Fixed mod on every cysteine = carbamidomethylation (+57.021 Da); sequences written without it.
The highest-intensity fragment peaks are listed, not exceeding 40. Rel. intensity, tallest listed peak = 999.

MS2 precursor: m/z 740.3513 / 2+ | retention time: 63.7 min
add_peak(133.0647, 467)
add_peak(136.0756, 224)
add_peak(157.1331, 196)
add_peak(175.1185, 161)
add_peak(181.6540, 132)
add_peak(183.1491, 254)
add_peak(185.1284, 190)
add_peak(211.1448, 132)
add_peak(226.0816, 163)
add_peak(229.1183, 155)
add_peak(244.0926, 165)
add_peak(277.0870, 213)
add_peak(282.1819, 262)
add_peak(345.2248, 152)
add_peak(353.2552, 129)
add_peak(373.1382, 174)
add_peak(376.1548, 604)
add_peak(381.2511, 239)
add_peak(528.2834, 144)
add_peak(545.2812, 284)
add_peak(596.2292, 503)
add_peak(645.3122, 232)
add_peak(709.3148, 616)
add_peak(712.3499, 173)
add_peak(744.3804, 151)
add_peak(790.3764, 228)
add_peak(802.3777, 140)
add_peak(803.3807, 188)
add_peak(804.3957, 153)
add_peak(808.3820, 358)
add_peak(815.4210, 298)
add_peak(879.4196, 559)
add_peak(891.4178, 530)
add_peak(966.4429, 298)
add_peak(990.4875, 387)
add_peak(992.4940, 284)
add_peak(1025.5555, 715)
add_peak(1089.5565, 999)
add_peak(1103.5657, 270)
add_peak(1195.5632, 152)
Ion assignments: 175.12 y1; 596.23 y5; 709.31 y6; 808.38 y7; 879.42 y8; 1089.56 y10; 545.28 y10^2; 645.31 y6-CH4SO; 744.38 y7-CH4SO; 815.42 y8-CH4SO; 1025.56 y10-CH4SO; 244.09 b3-H2O; 373.14 b4-H2O; 282.18 PIA internal; 381.25 PIAV internal
Suggested sequence: SSSEPIAVIGM(ox)GCR, secure, 99%
Modifications: oxidation on M11
Formula: C59H102N18O22S2
Monoisotopic mass: 1478.6857 Da
Precursor error: +1.6 ppm
Intensity explained: 49%
From protein: Phenolphthiocerol/phthiocerol polyketide synthase subunit C (ppsC, P96202)
Taxon: Mycobacterium tuberculosis
Residues whose order the peaks leave open: S1-E4, P5-I6, G10-C13

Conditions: The material is from Mycobacterium tuberculosis H37Rv. Cleaved with trypsin. Source instrument: Orbitrap Eclipse.